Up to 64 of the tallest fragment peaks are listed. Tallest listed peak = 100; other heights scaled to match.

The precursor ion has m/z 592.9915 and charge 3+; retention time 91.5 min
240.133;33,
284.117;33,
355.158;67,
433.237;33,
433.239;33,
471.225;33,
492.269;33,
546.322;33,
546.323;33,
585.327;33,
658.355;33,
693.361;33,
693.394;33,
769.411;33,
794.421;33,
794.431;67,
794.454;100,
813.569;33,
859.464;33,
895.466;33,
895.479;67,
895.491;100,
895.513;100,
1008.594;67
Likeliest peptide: NEAGVLGQITTFLGTQK, 0.90
Calculated mass: 1775.9418 Da | Matched intensity: 26% | Cleavages seen: 6 of 16 | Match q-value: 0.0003 | Protein: Phosphoglycerate dehydrogenase (CHLRE_07g344550v5, A0A2K3DKU5) | Neutral mass: 1775.953 Da
What each peak is:
ion	m/z
y4	433.239
y5	546.323
y6	693.394
y7	794.431
y8	895.491
b5	471.225

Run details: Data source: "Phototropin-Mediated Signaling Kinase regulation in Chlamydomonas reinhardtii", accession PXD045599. Taxon: Chlamydomonas reinhardtii. Phosphoproteomics of Chlamydomonas reinhardtii wild type and phototropin mutant cells to find kinases in the phototropin signaling pathway. Cells were dark acclimated and then exposed to blue light. Peptides were produced with trypsin as the protease. Measurements were performed with TripleTOF 5600 as the instrument.